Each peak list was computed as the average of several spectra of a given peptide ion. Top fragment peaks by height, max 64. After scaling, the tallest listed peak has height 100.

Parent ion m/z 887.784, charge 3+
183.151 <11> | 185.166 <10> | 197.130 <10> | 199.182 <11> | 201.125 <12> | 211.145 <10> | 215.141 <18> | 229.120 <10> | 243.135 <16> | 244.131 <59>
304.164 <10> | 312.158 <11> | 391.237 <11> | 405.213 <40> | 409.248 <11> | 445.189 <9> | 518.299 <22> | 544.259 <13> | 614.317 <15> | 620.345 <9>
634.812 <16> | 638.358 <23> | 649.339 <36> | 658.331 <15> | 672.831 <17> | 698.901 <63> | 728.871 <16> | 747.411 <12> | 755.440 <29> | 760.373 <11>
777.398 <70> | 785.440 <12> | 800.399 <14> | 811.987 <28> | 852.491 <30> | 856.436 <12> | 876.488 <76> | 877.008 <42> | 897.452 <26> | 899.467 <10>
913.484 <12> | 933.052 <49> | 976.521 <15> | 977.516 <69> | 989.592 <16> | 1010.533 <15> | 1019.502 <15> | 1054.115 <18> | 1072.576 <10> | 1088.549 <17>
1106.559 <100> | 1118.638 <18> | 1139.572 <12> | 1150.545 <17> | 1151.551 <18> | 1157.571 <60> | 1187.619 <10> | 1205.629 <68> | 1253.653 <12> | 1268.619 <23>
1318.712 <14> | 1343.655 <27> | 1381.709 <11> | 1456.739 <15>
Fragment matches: [(304.164, "y2"), (405.213, "y3"), (518.299, "y4"), (649.339, "y5"), (777.398, "y6"), (977.516, "y8"), (1106.559, "y9"), (1205.629, "y10"), (1318.712, "y11"), (445.189, "b5"), (544.259, "b6"), (785.440, "b8"), (1157.571, "b12"), (1343.655, "b13"), (1456.739, "b14"), (728.871, "b14(2+)"), (760.373, "y6-NH3"), (1088.549, "y9-H2O"), (1187.619, "y10-H2O"), (897.452, "b9-NH3"), (197.130, "internal-LT-H2O"), (201.125, "internal-TV"), (215.141, "internal-LT"), (229.120, "internal-VE"), (243.135, "internal-IE")]
Possible peptides:
1) AGANMVKIEGGEWLVETVQMLTER (99%)
Chemical formula: C115H189N31O37S2; Theoretical neutral mass: 2660.3302 Da; Matched intensity: 47%; From protein: 3-methyl-2-oxobutanoate hydroxymethyltransferase (panB, P31057)

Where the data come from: The sample was taken from Escherichia coli. MS2 fragmentation method: HCD.